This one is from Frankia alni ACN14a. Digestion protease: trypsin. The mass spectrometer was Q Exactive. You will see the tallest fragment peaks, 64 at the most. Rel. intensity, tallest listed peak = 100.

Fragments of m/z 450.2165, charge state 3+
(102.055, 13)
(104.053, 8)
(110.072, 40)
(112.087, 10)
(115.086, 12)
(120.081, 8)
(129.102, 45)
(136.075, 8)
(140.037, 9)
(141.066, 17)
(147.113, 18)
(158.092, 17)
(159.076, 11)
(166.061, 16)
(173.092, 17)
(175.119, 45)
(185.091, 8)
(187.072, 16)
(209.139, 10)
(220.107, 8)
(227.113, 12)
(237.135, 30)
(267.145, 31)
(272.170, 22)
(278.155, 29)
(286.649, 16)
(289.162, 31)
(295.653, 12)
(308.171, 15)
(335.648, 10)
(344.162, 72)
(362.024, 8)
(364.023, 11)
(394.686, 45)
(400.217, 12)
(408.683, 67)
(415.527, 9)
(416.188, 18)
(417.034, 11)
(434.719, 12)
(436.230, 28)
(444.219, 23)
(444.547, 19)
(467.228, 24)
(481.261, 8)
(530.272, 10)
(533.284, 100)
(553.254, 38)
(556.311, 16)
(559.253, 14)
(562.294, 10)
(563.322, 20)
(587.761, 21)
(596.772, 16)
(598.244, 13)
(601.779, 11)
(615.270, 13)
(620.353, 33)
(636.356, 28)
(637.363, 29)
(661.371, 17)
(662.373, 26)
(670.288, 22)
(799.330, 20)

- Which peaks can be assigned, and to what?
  [(102.055, "immonium E"), (112.087, "immonium R-NH3"), (120.081, "immonium F"), (158.092, "y1-NH3"), (175.119, "y1"), (227.113, "b2-NH3"), (267.145, "y5^2+"), (286.649, "b5^2+"), (289.162, "y3"), (335.648, "b6-NH3^2+"), (344.162, "b6^2+"), (408.683, "b7^2+"), (416.188, "b4"), (436.230, "y4"), (467.228, "y8^2+"), (533.284, "y5"), (553.254, "y10^2+"), (559.253, "b10^2+"), (587.761, "b11^2+"), (670.288, "b6-NH3"), (799.330, "b7-NH3")]

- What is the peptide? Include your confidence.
    SRGDRDEPFGGR (secure)

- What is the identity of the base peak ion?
  The ion y5 accounts for m/z 533.284: the last 5 residues (PFGGR), charge 1+.